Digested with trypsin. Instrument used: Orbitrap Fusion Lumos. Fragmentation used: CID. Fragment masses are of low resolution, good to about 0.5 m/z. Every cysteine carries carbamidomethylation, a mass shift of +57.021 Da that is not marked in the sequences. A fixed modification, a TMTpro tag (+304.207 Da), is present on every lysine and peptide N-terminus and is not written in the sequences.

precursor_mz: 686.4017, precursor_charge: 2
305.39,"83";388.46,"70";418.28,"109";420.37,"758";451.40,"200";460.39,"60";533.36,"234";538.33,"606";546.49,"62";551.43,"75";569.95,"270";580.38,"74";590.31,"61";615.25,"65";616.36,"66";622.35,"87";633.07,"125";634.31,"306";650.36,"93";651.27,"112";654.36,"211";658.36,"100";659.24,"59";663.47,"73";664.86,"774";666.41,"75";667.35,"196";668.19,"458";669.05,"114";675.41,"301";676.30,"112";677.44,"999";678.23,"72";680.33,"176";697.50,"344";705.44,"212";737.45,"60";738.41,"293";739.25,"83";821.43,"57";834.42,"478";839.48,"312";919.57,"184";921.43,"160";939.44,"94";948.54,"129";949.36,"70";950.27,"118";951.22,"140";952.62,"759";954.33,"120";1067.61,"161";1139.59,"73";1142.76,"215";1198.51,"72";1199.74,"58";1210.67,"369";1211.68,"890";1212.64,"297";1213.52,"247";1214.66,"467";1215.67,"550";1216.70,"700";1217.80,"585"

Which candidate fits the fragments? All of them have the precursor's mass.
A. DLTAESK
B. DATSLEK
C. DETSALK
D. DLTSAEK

The answer is DLTAESK, option A. Ion matches (b and y): 12 for A, 5 for B, 6 for C and 10 for D.

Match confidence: very high
Matched peaks: y_1 (451.40), y_2 (538.33), y_3 (667.35), y_4 (738.41), y_5 (839.48), y_6 (952.62), b_2 (533.36), b_3 (634.31), b_4 (705.44), b_5 (834.42), b_6 (921.43), y_3-NH3 (650.36), y_5-H2O (821.43), b_3-H2O (616.36), y_5++ or b_1 (420.37), precursor-H2O++ (677.44), y_4 M+1 (739.25)